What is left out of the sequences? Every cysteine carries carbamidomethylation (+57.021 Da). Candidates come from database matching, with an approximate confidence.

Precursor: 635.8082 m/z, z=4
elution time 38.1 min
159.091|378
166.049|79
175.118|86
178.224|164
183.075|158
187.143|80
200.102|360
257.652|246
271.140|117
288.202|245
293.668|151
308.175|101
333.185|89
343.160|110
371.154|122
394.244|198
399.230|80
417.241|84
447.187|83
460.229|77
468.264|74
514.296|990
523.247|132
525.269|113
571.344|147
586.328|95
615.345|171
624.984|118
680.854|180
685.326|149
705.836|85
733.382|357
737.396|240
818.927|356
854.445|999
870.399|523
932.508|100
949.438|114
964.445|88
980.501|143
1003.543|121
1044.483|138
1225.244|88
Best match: TNAGWDKRDPEVPASDWTPEIR
Match probability: 90%
Mods: none | Monoisotopic mass: 2539.2092 Da | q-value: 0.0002 | Protein: Uncharacterized protein (MSMEG_2820, A0QW60) | Position in protein: 141-162 | Precursor neutral mass: 2539.204 Da
Identified fragments: imm W (159.09), y1 (175.12), y4++ (257.65), y2 (288.20), y5++ (308.18), int. PASD (371.15), y3-H2O (399.23), y3 (417.24), y4 (514.30), y5 (615.35), b12++ (685.33), b16++ (870.40), b9 (1044.48)

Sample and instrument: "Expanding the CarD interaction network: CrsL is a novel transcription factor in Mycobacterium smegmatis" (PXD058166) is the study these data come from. This one is from Mycolicibacterium smegmatis. Conditions of this sample: material: cells; genotype: wild type (untagged); time: stationary phase (24 h); medium: Middlebrook 7H9 with 0.2% glycerol and 0.05% Tween 80; extract: anti-FLAG immunoprecipitation eluate. The peptides come from proteins digested with trypsin. Peptides were fragmented with HCD and the spectra were recorded on Orbitrap Fusion Lumos.